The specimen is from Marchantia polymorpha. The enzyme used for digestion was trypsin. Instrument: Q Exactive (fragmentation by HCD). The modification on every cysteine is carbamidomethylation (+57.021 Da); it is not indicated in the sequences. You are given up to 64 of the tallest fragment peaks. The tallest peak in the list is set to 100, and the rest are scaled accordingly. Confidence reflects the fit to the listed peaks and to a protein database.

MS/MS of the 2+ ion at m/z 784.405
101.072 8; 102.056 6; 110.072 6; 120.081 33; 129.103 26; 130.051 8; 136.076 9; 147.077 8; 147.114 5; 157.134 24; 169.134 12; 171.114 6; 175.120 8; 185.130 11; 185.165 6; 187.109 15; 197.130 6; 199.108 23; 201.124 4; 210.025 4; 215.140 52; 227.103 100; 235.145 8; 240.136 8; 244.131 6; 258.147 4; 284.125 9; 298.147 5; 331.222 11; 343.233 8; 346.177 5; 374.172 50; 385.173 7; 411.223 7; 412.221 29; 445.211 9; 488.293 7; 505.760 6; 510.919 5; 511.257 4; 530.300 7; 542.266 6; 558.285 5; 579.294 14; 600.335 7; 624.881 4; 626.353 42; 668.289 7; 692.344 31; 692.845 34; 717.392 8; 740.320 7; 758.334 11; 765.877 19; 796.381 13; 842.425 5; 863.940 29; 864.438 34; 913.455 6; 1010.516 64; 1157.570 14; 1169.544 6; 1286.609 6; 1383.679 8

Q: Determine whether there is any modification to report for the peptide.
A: No, none.

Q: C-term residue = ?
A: V (valine).

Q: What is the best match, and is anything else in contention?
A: ALPEFPASEPGEKPV
Match confidence: 0.99

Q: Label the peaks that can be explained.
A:
immonium E	102.056
immonium F	120.081
a2	157.134
b2	185.130
y2-H2O	197.130
y2	215.140
internal EPG	284.125
y3	343.233
internal PEF	374.172
internal PASE	385.173
b4	411.223
internal PGEK	412.221
internal EFPA	445.211
y10^2+	505.760
a5	530.300
b5	558.285
y11^2+	579.294
y6	626.353
y13^2+	692.344
y13^2+ M+1	692.845
y8	842.425
y9	913.455
y10	1010.516
y11	1157.570
y12	1286.609
y13	1383.679

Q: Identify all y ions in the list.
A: y2, y3, y6, y8, y9, y10, y11, y12 and y13.

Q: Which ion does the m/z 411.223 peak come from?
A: That peak, m/z 411.223, is b4: the first 4 residues (ALPE), charge 1+.